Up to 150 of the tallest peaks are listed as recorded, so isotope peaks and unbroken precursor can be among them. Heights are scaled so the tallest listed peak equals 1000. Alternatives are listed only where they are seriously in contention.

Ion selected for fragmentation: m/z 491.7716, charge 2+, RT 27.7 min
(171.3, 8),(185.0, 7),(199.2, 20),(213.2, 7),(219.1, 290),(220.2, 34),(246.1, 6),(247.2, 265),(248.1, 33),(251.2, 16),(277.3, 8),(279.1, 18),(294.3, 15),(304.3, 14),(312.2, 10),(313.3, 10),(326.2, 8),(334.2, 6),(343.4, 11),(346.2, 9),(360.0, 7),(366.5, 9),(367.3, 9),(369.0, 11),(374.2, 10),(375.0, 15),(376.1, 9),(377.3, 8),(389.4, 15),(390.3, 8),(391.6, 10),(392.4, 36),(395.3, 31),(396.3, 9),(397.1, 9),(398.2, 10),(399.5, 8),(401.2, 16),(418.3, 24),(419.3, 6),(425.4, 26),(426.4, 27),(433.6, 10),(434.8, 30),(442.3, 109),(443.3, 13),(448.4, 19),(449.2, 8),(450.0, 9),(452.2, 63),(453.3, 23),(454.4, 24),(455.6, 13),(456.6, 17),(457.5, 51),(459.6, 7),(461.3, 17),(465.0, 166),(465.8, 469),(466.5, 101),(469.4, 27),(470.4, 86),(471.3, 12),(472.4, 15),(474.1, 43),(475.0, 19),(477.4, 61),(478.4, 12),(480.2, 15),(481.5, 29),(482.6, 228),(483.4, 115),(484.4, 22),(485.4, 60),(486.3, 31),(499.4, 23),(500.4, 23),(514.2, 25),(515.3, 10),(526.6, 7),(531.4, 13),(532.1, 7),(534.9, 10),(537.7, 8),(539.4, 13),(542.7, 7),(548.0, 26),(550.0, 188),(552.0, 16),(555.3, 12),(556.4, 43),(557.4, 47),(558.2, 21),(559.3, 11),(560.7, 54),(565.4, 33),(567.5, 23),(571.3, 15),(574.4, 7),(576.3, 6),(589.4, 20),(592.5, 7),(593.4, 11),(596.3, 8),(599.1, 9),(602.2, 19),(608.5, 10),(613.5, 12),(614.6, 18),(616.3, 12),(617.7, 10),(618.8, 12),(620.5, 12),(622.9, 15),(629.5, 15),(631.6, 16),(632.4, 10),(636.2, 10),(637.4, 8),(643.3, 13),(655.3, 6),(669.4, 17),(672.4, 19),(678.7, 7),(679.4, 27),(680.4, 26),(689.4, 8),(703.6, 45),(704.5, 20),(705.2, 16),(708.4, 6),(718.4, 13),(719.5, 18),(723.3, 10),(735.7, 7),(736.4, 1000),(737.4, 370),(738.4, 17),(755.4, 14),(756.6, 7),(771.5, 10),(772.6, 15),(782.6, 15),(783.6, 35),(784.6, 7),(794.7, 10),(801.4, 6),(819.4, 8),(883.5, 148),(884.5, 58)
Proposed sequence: VFGNLGTFK (99%)
Mods: none
Cleavages seen: 6 of 8
Precursor neutral mass: 981.529 Da
Order taken from the database: T7-K9
Peak annotations:
a2: 219.1
b2: 247.2
y3: 395.3
y3 isotope: 396.3
b4: 418.3
b4 isotope: 419.3
y8++: 442.3
y4: 452.2
y4 isotope: 453.3
precursor-H2O++: 482.6
b5-NH3: 514.2
b5-NH3 isotope: 515.3
y5: 565.4
y6: 679.4
y7: 736.4
y7 isotope: 737.4
y8: 883.5
y8 isotope: 884.5

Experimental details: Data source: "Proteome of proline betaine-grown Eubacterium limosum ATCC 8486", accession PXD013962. Sample origin: Eubacterium limosum. Sample details: strain: ATCC 8486; material: cells; medium: defined medium with 50 mM proline betaine; treatment: growth substrate proline betaine. Protein digestion was performed with trypsin. Measured on Orbitrap Fusion. MS2 resolution: low (0.5 m/z tolerance).